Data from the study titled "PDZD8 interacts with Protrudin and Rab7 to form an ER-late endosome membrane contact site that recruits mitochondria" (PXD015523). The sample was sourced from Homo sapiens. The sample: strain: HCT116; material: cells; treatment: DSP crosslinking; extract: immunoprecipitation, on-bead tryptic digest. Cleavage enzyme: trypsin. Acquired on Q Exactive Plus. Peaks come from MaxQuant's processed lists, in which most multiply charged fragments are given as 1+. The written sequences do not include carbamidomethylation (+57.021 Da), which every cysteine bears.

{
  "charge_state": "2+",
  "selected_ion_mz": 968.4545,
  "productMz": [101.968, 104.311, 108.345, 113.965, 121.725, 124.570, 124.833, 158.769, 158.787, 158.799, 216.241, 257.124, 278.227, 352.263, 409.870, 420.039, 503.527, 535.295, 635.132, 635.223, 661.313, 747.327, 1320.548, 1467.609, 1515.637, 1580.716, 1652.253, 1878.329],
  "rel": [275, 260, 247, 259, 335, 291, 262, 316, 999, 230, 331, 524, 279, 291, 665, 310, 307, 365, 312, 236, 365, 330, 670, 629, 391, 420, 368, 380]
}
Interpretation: AQGVLFDCDGVLWNGER - strong
Molecular formula: C84H126N24O27S; Precursor mass error: -0.0 ppm; Cleavages seen: 5 of 16; Precursor neutral mass: 1934.894 Da; Order not shown by the fragments: A1-G3, D7-L12, W13-R17
What each peak is: 661.313 = y5, 1320.548 = y11, 1467.609 = y12, 1580.716 = y13, 257.124 = b3